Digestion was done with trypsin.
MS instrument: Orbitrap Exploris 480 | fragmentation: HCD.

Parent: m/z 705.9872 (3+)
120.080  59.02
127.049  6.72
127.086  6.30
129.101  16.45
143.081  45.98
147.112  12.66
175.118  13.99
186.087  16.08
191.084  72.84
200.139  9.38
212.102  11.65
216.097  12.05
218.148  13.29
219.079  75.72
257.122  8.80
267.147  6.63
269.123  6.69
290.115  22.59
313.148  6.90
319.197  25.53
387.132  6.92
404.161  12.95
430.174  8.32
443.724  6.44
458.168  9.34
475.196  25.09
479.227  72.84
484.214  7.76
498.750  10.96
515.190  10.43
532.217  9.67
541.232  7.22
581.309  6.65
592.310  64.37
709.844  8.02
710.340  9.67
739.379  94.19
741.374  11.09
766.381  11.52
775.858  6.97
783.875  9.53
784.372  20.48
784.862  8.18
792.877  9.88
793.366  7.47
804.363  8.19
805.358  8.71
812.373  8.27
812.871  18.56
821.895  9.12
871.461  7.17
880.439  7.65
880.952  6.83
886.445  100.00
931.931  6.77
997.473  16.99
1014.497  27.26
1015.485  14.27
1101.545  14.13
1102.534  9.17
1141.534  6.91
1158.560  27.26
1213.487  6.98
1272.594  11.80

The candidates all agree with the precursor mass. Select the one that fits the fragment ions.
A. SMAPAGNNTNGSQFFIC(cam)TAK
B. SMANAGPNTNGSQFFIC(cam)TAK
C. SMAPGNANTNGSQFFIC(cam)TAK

SMANAGPNTNGSQFFIC(cam)TAK, listed as B.

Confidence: 0.99
Fragment ions: imm(F) at 120.080, y1-H2O at 129.101, y1 at 147.112, internal AN at 186.087, a2 at 191.084, y2-H2O at 200.139, internal PN at 212.102, internal NT at 216.097, y2 at 218.148, b2 at 219.079, internal ANA at 257.122, internal GPN at 269.123, b3 at 290.115, internal PNT at 313.148, y3 at 319.197, b4-NH3 at 387.132, b4 at 404.161, y7 2+ at 443.724, b5-NH3 at 458.168, b5 at 475.196, y4 at 479.227, internal PNTNG at 484.214, y8-H2O 2+ at 498.750, b6-NH3 at 515.190, b6 at 532.217, y5 at 592.310, y6 at 739.379, y14-H2O 2+ at 783.875, y14-NH3 2+ at 784.372, y14 2+ at 792.877, y15-H2O 2+ at 812.373, y15-NH3 2+ at 812.871, y7 at 886.445, y8-NH3 at 997.473, y8 at 1014.497, y9 at 1101.545, y10-NH3 at 1141.534, y10 at 1158.560, b13-NH3 at 1213.487, y11 at 1272.594